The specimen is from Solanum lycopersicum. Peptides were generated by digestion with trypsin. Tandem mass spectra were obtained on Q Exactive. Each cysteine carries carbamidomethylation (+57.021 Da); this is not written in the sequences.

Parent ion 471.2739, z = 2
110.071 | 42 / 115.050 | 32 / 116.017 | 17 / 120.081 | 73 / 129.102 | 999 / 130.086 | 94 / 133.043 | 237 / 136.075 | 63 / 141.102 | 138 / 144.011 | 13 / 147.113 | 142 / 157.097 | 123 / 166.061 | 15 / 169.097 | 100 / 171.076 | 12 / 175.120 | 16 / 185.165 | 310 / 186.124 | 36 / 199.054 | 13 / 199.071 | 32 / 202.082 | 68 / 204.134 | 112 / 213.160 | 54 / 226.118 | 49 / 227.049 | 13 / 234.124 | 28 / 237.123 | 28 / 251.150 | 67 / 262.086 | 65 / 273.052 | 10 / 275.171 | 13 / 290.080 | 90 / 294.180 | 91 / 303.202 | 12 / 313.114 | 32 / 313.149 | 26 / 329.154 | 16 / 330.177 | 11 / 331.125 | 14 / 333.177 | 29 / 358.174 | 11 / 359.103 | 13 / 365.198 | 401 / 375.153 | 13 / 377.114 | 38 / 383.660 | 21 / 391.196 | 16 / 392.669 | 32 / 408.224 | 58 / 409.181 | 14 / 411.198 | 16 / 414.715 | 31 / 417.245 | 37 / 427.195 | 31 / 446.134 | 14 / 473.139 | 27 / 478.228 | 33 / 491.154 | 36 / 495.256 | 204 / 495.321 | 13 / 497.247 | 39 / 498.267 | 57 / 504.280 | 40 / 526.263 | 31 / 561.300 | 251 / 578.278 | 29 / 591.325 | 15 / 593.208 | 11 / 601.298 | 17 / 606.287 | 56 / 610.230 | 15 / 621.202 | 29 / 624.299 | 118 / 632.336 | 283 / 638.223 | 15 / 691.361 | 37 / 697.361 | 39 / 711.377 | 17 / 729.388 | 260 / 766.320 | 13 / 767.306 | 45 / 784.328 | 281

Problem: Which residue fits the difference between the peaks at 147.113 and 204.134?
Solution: The gap is 57.021, which matches glycine (G), residue mass 57.021.

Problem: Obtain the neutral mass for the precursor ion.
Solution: The calculation (m/z − 1.00728) × 2 returns 940.533 Da.

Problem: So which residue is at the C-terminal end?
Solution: Lysine, symbol K.

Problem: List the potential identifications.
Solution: VIPAGSGGVGK [secure, 99%]

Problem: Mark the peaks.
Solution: y1-H2O+ (129.102) | y9++ (365.198) | a2+ (185.165) | y8+ (632.336) | y9+ (729.388) | y7+ (561.300) | y1+ (147.113) | y2+ (204.134) | y1-NH3+ (130.086) | int(GSG) (202.082) | b2+ (213.160) | int(PAG) (226.118) | y6+ (504.280) | y5+ (417.245) | y2-H2O+ (186.124) | int(PAGSGG) (427.195) | int(PAGS) (313.149) | y9-H2O+ (711.377) | y3+ (303.202)

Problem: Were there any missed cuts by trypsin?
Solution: None were missed.

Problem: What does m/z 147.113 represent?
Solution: What appears at m/z 147.113 is y1+, namely the last residue (K), charge 1+.

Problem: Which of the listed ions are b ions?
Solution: b2.